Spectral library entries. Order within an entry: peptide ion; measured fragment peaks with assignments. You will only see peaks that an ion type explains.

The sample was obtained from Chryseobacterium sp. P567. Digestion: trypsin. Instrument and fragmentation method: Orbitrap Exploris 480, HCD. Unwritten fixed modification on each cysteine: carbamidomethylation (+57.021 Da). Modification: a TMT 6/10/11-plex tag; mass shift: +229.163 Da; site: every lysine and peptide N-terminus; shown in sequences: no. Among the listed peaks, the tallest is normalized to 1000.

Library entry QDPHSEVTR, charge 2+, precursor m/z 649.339
110.071,27 = immonium H
112.087,22 = immonium R-NH3
175.119,117 = y1
230.170,99 = cleaved tag
235.119,70 = internal PH
259.140,21 = y2-NH3
276.167,26 = y2
330.234,47 = a1
354.188,25 = b4^2+
358.230,94 = b1
375.235,41 = y3
451.193,28 = internal PHSE
453.219,39 = b6-H2O^2+
462.225,52 = b6^2+
473.256,876 = b2
511.758,37 = b7^2+
550.262,49 = internal PHSEV
591.308,40 = y5
640.334,54 = p-H2O^2+
640.825,54 = p-NH3^2+
707.368,25 = b4
807.409,45 = y7-H2O
808.398,37 = y7-NH3
825.420,1000 = y7
923.440,47 = b6
940.444,37 = y8
1022.510,19 = b7
Estimated confidence: confident, 98%

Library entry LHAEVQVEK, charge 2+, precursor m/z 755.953
110.071,179 = immonium H
209.103,135 = internal HA
230.170,1000 = cleaved tag
315.259,335 = a1
343.254,675 = b1
376.276,441 = y1
452.318,152 = a2
480.313,468 = b2
505.318,326 = y2
551.350,287 = b3
584.829,267 = y8^2+
604.386,251 = y3
680.392,455 = b4
732.444,382 = y4
746.951,108 = p-H2O^2+
747.438,116 = p-NH3^2+
779.460,262 = b5
831.511,364 = y5
907.518,267 = b6
960.555,367 = y6
1006.585,173 = b7
1031.591,455 = y7
1135.631,175 = b8
1168.651,506 = y8
Estimated confidence: confident, 99%

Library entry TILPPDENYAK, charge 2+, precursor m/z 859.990
136.076,36 = immonium Y
230.170,404 = cleaved tag
303.223,57 = a1
331.218,310 = b1
376.276,251 = y1
416.307,147 = a2
426.291,46 = b2-H2O
444.302,632 = b2
447.313,104 = y2
529.391,121 = a3
557.386,804 = b3
581.801,305 = y8^2+
610.377,75 = y3
716.289,30 = internal PPDENY
724.419,83 = y4
850.987,46 = p-H2O^2+
853.459,135 = y5
866.516,47 = b6
968.486,55 = y6
1065.540,201 = y7
1144.580,47 = y8-H2O
1145.565,32 = y8-NH3
1162.593,1000 = y8
1275.676,139 = y9
Estimated confidence: confident, 99%